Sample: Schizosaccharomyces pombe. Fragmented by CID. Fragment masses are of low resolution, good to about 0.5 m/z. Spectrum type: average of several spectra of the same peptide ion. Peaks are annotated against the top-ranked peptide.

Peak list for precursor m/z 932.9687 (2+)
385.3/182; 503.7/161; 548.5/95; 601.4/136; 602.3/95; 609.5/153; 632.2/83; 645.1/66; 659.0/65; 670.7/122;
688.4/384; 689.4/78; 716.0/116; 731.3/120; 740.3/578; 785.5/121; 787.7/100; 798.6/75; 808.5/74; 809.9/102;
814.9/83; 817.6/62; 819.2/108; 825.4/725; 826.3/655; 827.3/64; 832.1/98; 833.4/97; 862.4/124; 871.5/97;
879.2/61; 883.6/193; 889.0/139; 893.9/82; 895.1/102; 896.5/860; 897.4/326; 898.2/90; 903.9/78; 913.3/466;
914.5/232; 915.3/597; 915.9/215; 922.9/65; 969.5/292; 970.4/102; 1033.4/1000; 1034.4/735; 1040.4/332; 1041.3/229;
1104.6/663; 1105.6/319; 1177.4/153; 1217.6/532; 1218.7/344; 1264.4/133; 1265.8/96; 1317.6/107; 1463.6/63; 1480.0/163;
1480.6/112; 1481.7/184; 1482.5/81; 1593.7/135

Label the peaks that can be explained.
y3 (385.3), y5 (601.4), y6 (688.4), y7 (825.4), y8 (896.5), y9 (1033.4), y10 (1104.6), y11 (1217.6), y11^2 (609.5), y12^2 (659.0), y13^2 (740.3), y16^2 (883.6), b9 (969.5), b10 (1040.4), b14 (1480.6), b15 (1593.7), y7-NH3 (808.5), y15-H2O^2 (817.6), b14-NH3 (1463.6), y6 13C (689.4), y8 13C (897.4), b9 13C (970.4), y9 13C (1034.4), b10 13C (1041.3), y10 13C (1105.6), y11 13C (1218.7)

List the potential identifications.
VNGDYVLAHAHSSELPR
Confidence: 0.99
Could also be: none

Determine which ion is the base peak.
The peak at m/z 1033.4 is assigned to y9, which represents the last 9 residues (HAHSSELPR), charge 1+.